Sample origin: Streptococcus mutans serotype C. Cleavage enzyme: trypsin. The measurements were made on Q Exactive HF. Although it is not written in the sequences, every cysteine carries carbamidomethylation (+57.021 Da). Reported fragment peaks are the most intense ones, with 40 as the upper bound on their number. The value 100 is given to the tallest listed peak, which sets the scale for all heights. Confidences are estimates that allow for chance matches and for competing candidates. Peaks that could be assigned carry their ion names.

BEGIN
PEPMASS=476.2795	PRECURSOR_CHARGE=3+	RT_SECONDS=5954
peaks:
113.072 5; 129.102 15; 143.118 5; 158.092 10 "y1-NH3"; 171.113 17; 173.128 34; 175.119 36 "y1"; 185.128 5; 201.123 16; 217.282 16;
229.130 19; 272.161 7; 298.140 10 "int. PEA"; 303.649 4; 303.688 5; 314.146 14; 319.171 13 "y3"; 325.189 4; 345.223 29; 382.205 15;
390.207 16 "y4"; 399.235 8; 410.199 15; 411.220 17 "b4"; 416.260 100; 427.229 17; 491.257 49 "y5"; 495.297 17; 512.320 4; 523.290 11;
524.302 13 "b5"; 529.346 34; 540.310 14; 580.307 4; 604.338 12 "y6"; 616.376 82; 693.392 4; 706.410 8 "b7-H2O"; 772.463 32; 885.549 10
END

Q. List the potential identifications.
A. IPEALLSVITAGSR
Estimated confidence: very high
Probable second peptide in the scan: LGANAILGVSIAVAR, 3+, precursor 475.62. Ions: b2 171.113, y3 345.223, y4 416.260, b5 427.229, y5 529.346, b6 540.310, y6 616.376, y8 772.463, y9 885.549